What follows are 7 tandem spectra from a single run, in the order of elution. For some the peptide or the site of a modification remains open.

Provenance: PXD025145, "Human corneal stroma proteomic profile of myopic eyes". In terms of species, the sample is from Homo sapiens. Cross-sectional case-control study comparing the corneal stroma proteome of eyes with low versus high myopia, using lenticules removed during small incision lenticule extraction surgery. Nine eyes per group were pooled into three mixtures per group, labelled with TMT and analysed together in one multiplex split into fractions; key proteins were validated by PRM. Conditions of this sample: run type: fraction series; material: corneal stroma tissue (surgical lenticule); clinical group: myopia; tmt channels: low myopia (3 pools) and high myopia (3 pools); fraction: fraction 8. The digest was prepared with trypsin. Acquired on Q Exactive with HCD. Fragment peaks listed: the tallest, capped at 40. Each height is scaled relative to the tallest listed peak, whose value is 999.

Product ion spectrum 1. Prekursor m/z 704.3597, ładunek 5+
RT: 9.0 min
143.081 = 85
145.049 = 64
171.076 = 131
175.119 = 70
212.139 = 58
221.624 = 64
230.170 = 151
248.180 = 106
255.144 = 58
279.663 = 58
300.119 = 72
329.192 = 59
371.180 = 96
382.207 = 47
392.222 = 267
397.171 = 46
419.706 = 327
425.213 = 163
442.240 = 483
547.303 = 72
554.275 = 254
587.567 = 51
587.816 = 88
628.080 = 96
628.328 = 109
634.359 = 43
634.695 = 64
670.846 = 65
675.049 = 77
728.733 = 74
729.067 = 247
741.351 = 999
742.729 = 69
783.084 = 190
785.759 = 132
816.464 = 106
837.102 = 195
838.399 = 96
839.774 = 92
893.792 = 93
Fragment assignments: no ion series assigned
Best hit: unidentified

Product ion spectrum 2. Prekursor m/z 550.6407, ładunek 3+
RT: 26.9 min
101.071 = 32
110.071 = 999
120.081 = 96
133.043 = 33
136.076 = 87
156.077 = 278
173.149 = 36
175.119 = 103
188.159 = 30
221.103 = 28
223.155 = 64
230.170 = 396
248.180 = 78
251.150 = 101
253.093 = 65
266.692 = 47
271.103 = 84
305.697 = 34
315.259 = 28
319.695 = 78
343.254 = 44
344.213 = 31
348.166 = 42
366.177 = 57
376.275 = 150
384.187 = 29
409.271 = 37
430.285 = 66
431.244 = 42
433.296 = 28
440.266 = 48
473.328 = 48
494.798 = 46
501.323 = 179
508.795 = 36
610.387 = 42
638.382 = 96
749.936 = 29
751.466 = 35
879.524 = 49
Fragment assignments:
  156.08 y1
  271.10 y2
  384.19 y3
  343.25 b1
  430.29 b2
  501.32 b3
  638.38 b4
  319.70 b4^2+
  751.47 b5
  879.52 b6
  440.27 b6^2+
  508.80 b7^2+
  253.09 y2-H2O
  366.18 y3-H2O
  315.26 a1
  473.33 a3
  610.39 a4
  223.16 internal HL-CO
  251.15 internal HL
  101.07 imm. Q
  110.07 imm. H
  230.17 whole tag
Best hit: (tmt)-ISAHLQHLHLDH
Match confidence: confident
Also possible: nothing close

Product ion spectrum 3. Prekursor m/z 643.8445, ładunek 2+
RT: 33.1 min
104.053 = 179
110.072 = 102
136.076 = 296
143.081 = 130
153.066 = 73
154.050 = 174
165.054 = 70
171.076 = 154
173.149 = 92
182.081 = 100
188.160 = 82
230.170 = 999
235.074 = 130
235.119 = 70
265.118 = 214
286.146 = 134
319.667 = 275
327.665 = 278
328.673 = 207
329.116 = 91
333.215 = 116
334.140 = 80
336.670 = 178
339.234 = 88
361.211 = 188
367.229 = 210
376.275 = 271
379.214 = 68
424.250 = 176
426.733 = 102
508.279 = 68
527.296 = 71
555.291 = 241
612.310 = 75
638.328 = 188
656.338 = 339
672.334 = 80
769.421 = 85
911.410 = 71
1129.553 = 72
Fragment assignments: no ion series assigned
Best hit: unknown

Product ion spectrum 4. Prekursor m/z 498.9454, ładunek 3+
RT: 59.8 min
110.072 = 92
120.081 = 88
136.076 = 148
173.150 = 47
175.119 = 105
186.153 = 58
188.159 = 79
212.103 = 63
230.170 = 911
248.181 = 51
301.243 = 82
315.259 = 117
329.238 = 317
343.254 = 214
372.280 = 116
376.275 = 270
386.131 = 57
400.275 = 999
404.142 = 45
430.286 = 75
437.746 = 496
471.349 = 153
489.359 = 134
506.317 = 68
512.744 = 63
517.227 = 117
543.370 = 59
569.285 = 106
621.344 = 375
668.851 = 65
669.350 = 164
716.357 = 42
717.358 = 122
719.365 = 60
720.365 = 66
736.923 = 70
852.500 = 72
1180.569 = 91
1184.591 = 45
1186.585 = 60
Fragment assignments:
  376.28 y1
  489.36 y2
  437.75 y5^2+
  343.25 b1
  506.32 b2
  621.34 b3
  471.35 y2-H2O
  315.26 a1
  386.13 internal AYE(na)
  136.08 imm. Y
  230.17 whole tag
Best hit: (tmt)-LYDAYELK(tmt) plus a sodium ion in place of a proton (+21.982 Da), site not determined
Match confidence: probable
Also possible: nothing close

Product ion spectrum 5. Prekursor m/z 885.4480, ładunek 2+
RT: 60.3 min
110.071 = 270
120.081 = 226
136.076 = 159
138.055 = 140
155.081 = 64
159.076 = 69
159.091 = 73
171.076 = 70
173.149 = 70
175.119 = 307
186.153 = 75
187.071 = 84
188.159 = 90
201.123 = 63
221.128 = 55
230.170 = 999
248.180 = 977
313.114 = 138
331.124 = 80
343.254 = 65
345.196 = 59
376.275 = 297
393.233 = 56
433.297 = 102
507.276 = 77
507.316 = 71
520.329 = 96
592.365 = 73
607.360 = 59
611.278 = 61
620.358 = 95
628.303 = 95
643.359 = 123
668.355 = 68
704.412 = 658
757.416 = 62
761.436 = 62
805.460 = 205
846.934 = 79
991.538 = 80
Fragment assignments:
  376.28 y1
  433.30 y2
  520.33 y3
  607.36 y4
  704.41 y5
  805.46 y6
  991.54 y7
  187.07 b2
  331.12 b4
  313.11 b4-H2O
  159.08 a2
  120.08 imm. F
  159.09 imm. W
  230.17 whole tag
Best hit: DASGVTFTWTPSSGK(tmt)
Match confidence: confident
Also possible: nothing close

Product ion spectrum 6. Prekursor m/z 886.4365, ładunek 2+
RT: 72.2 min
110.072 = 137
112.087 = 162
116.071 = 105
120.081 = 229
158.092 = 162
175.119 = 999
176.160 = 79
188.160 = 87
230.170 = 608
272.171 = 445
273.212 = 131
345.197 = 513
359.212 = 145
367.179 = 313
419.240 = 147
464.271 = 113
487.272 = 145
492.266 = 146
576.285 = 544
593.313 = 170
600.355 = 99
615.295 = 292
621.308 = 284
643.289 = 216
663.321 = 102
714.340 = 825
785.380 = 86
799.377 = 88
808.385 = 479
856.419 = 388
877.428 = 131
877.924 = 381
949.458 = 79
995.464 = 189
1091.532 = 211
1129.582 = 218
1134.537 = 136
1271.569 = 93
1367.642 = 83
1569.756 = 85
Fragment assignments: no ion series assigned
Best hit: unknown

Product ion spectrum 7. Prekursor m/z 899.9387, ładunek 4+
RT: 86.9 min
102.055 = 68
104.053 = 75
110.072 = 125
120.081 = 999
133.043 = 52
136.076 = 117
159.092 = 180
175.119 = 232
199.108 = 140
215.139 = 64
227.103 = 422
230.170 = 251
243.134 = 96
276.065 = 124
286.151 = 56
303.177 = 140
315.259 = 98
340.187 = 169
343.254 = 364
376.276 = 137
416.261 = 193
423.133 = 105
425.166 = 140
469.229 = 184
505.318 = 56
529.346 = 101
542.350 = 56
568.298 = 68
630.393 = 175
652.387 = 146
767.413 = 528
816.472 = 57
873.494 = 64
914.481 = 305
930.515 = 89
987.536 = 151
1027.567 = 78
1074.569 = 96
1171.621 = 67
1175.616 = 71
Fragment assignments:
  175.12 y1
  303.18 y2
  416.26 y3
  529.35 y4
  630.39 y5
  816.47 y6
  873.49 y7
  930.52 y8
  987.54 y9
  1074.57 y10
  1175.62 y11
  343.25 b1
  652.39 b4
  767.41 b5
  914.48 b6
  1027.57 b7
  1171.62 b9
  286.15 y2-NH3
  315.26 a1
  199.11 internal PE-CO
  215.14 internal TI
  227.10 internal PE
  243.13 internal EL
  276.07 internal C(cam)D
  340.19 internal PEL
  423.13 internal FC(cam)D
  425.17 internal PPDD
  469.23 internal PELE
  568.30 internal PELEV
  102.06 imm. E
  104.05 imm. M
  120.08 imm. F
  133.04 imm. C(cam)
  159.09 imm. W
  230.17 whole tag
Best hit: (tmt)-LPPDDFLGSPELEVFC(cam)DMETSGGGWTIIQR via the M+1 peak
Match confidence: confident
Also possible: nothing close